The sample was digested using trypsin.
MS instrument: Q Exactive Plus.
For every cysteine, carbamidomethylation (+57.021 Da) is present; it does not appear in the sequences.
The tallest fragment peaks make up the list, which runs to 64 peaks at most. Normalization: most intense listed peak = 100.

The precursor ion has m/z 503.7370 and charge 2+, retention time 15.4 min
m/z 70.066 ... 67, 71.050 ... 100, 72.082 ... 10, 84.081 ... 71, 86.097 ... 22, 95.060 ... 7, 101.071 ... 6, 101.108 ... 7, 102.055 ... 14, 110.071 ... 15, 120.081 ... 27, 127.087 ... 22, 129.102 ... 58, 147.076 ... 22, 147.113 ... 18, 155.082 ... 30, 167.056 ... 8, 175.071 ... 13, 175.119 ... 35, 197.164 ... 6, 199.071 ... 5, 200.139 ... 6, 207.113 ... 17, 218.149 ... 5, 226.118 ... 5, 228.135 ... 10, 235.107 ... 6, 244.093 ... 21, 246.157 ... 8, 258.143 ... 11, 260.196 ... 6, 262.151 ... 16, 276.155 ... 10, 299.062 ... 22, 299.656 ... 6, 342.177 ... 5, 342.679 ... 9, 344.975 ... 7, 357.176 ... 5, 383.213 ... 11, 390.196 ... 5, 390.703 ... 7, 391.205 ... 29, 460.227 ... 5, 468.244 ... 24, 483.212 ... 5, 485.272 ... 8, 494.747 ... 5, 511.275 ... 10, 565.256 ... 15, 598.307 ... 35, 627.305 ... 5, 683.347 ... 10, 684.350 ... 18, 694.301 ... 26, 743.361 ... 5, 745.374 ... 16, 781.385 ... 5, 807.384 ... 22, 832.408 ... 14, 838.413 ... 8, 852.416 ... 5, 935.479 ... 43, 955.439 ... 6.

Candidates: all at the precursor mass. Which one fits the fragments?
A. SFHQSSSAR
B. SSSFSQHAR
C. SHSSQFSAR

B, peptide SSSFSQHAR.

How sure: firm
Identified fragments:
| m/z | ion |
|---|---|
| 175.119 | y1 |
| 246.157 | y2 |
| 383.213 | y3 |
| 511.275 | y4 |
| 598.307 | y5 |
| 299.656 | y5^2 |
| 745.374 | y6 |
| 832.408 | y7 |
| 460.227 | y8^2 |
| 175.071 | b2 |
| 244.093 | b3-H2O |
| 147.076 | a2 |
| 101.071 | imm. Q |
| 110.071 | imm. H |
| 120.081 | imm. F |